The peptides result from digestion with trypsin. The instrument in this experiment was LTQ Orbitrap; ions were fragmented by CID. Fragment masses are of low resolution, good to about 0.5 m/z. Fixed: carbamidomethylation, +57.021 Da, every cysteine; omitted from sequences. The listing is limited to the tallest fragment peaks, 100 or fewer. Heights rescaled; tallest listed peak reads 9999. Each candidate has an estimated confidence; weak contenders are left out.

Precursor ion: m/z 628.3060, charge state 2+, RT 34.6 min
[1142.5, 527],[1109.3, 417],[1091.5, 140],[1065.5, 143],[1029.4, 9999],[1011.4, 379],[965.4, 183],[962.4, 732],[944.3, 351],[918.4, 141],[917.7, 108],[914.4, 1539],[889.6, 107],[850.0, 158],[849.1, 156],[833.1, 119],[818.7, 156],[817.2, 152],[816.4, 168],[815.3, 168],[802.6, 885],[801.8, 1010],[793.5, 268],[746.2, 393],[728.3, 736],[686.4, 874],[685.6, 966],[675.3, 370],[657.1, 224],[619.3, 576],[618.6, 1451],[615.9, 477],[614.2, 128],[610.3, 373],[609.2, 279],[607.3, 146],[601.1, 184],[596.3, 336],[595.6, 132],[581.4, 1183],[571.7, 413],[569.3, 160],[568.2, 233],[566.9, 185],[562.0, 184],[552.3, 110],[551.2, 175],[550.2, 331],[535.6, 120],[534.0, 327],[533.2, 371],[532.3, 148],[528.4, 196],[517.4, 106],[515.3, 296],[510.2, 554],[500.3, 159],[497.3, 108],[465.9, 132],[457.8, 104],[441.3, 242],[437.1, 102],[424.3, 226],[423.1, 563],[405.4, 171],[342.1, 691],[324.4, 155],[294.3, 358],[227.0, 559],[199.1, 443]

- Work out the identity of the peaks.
  423.1 is y3 +EFK, 581.4 is y5 +AS, 914.4 is y7 +WM[Oxidation], 1029.4 is y8 +D, 515.3 is y8++, 1142.5 is y9 +I, 571.7 is y9++, 227.0 is b2 +II, 342.1 is b3 +D, 675.3 is b5 +WM[Oxidation], 746.2 is b6 +A, 962.4 is b8 +SE, 1011.4 is y8-H2O, 199.1 is a2, 619.3 is precursor-H2O++, 424.3 is y3 13C

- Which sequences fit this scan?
  IIDWM[Oxidation]ASEFK
Assignment confidence: very strong, 99%

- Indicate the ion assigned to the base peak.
  The peak at m/z 1029.4 is the ion y8, which here means the last 8 residues (DWMASEFK), charge 1+.